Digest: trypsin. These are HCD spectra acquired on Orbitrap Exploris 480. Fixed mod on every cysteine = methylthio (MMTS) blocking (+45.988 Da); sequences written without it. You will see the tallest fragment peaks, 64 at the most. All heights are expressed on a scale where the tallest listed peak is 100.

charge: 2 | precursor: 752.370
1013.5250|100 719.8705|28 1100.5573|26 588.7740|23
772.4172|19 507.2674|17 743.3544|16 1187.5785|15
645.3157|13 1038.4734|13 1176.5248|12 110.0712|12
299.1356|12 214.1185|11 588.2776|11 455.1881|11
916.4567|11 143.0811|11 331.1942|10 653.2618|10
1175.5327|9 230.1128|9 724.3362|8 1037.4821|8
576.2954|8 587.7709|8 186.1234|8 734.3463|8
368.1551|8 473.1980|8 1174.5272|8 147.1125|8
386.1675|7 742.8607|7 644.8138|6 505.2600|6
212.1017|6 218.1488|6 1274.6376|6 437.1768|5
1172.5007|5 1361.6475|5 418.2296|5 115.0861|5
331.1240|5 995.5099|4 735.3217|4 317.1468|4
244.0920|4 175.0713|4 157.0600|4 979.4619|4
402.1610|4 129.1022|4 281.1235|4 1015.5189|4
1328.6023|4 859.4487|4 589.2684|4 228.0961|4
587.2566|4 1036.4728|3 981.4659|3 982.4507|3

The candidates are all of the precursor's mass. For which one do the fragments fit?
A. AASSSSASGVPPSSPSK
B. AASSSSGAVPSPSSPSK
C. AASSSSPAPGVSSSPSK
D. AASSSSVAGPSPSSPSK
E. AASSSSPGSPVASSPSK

The answer is AASSSSPGSPVASSPSK, option E. The number of matched b and y ions is 13 for A, 13 for B, 14 for C, 13 for D and 17 for E.

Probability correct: 99%
Interpreted peaks:
- 147.1125: y1+
- 331.1942: y3+
- 418.2296: y4+
- 505.2600: y5+
- 576.2954: y6+
- 772.4172: y8+
- 859.4487: y9+
- 916.4567: y10+
- 1013.5250: y11+
- 507.2674: y11++
- 1100.5573: y12+
- 1187.5785: y13+
- 1274.6376: y14+
- 1361.6475: y15+
- 143.0811: b2+
- 230.1128: b3+
- 317.1468: b4+
- 129.1022: y1-H2O+
- 995.5099: y11-H2O+
- 212.1017: b3-H2O+
- 299.1356: b4-H2O+
- 386.1675: b5-H2O+
- 473.1980: b6-H2O+
- 981.4659: b12-H2O+
- 115.0861: a2+
- 743.3544: prec-H2O++
- 157.0600: int SS-H2O
- 175.0713: int SS